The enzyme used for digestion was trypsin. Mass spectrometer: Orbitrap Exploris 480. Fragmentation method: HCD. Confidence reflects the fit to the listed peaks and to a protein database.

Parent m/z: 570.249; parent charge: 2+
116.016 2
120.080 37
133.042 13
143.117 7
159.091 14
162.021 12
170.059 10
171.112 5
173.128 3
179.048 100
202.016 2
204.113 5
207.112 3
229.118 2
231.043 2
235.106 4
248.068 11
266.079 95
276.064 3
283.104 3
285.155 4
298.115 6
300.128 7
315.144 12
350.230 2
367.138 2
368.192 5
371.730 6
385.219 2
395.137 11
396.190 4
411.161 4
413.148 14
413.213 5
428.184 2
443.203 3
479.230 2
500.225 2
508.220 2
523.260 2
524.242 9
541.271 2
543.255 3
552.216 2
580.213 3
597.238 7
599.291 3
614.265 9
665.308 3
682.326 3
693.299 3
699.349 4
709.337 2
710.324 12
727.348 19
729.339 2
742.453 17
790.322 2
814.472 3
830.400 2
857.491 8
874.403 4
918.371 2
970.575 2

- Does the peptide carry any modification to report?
  Yes, namely carbamidomethylation on C9.

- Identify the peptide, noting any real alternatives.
  1. WQQGNIFSC[+57.0215] (0.99)

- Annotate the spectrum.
  immonium F (120.080), immonium C(cam) (133.042), immonium W (159.091), y(1) (179.048), internal FS-CO (207.112), internal FS (235.106), y(2)-H2O (248.068), y(2) (266.079), internal GNI (285.155), b(2)-NH3 (298.115), internal QGN (300.128), b(2) (315.144), y(3)-H2O (395.137), y(3) (413.148), internal QGNI (413.213), internal QQGN (428.184), b(3) (443.203), b(4) (500.225), y(4)-H2O (508.220), b(5)-NH3 (597.238), b(5) (614.265), b(6)-H2O (709.337), b(6)-NH3 (710.324), b(6) (727.348)

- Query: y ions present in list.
  y1, y2 and y3.

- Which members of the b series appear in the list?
  b2, b3, b4, b5 and b6.